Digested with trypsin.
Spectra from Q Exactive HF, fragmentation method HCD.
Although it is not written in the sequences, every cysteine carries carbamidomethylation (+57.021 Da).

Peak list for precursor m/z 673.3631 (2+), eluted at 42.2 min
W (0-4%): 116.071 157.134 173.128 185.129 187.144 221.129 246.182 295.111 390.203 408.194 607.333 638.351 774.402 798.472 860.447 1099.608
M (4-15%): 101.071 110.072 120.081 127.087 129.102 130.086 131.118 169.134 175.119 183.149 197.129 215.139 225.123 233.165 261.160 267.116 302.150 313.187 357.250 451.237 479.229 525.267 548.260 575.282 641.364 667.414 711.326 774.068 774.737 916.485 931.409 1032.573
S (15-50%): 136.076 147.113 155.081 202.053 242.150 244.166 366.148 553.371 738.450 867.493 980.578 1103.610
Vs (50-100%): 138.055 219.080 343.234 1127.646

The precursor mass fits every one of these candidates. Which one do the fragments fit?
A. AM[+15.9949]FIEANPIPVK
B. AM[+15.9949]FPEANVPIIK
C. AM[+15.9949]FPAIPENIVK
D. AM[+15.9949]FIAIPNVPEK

A fits best. A count of matched b and y ions gives 12 for A, 5 for B, 6 for C and 7 for D.

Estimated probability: 99%
Interpreted peaks: 120.081 (imm. F), 129.102 (y1-H2O), 130.086 (y1-NH3), 147.113 (y1), 155.081 (b2-CH4SO), 169.134 (internal-PV-CO), 197.129 (internal-PV), 219.080 (b2), 233.165 (internal-FI-CO), 246.182 (y2), 261.160 (internal-FI), 267.116 (internal-M[+15.9949]F-CO), 295.111 (internal-M[+15.9949]F), 302.150 (b3-CH4SO), 343.234 (y3), 366.148 (b3), 390.203 (internal-FIE), 408.194 (internal-M[+15.9949]FI), 451.237 (a4), 479.229 (b4), 553.371 (y5), 641.364 (parent-CH4SO++), 667.414 (y6), 738.450 (y7), 867.493 (y8), 980.578 (y9), 1127.646 (y10)